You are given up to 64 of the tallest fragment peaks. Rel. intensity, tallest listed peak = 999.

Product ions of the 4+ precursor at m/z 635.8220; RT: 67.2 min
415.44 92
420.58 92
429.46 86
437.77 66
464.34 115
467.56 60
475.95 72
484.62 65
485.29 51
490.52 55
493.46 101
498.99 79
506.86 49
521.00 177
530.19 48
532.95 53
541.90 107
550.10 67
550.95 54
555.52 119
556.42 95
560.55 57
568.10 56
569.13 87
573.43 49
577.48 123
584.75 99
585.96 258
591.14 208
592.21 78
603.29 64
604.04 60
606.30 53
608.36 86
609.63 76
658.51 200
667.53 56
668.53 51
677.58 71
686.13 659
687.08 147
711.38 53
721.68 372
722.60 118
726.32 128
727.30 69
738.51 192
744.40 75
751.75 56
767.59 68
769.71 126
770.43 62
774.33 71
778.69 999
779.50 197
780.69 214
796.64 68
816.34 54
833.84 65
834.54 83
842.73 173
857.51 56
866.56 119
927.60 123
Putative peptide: SNAH(cam)YNLQNAFNLAEQHLGLTK, probability 0.50; alternatively (cam)-SNAHYNLQNAFNLAEQHLGLTK, probability 0.20; alternatively other, probability 0.30
Neutral mass: 2539.259 Da
Explained peaks (best match): b7++ = 429.46; b8++ = 493.46; y10++ = 555.52; b10++ = 585.96; y12++ = 686.13; y13++ = 721.68; b6-H2O = 726.32; b6 = 744.40; y14++ = 778.69; y20+++ = 780.69; y15++ = 842.73; b7 = 857.51

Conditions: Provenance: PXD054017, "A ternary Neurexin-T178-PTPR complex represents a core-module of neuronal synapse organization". The study's record names Mus musculus and Rattus norvegicus. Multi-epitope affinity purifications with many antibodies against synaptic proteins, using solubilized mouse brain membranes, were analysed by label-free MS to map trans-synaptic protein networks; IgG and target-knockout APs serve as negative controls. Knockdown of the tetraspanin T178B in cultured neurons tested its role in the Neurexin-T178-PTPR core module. The peptides result from digestion with trypsin. Fragment m/z values are accurate only to about 0.5.